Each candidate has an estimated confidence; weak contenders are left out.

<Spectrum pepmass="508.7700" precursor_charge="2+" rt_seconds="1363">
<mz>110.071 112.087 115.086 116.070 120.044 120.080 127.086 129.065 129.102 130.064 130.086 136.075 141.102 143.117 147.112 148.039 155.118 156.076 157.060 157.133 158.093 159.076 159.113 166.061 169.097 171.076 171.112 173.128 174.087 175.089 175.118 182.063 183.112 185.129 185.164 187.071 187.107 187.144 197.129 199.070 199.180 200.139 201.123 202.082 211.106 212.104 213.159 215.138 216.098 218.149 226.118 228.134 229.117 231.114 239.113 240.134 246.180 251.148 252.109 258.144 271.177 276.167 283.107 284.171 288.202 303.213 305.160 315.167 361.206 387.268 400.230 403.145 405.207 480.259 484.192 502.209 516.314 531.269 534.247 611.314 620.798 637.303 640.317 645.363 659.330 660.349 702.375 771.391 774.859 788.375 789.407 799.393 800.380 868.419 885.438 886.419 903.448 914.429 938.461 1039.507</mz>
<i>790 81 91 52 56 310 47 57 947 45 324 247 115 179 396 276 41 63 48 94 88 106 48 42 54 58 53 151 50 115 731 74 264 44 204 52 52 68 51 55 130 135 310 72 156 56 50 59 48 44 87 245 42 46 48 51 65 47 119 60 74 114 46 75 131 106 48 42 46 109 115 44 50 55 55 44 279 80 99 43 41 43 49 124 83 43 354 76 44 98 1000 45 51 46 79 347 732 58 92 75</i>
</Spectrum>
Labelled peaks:
175.118	y1
288.202	y2
387.268	y3
516.314	y4
702.375	y6
789.407	y7
903.448	y8
228.134	b2
315.167	b3
158.093	y1-17
271.177	y2-17
771.391	y7-18
885.438	y8-18
886.419	y8-17
211.106	b2-17
200.139	a2
403.145	int. SGEE
112.087	R-17 immonium
Best hit: INSGEEVLR
Conf.: firm
Could also be: none close
PTMs: none; Calculated monoisotopic mass: 1015.5298 Da; Explained intensity: 35%; Taxon: Homo sapiens; Measured neutral mass: 1015.525 Da; Residues the ladder does not order: G4-E5

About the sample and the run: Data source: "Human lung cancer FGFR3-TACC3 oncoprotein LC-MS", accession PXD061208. Sample: Homo sapiens. Sample details: strain: A549; material: cell lysate immunoprecipitate; genotype: FGFR3 overexpression; extract: anti-FLAG immunoprecipitation. Digestion of the proteins employed trypsin. Data were collected with HCD fragmentation on Orbitrap Exploris 480.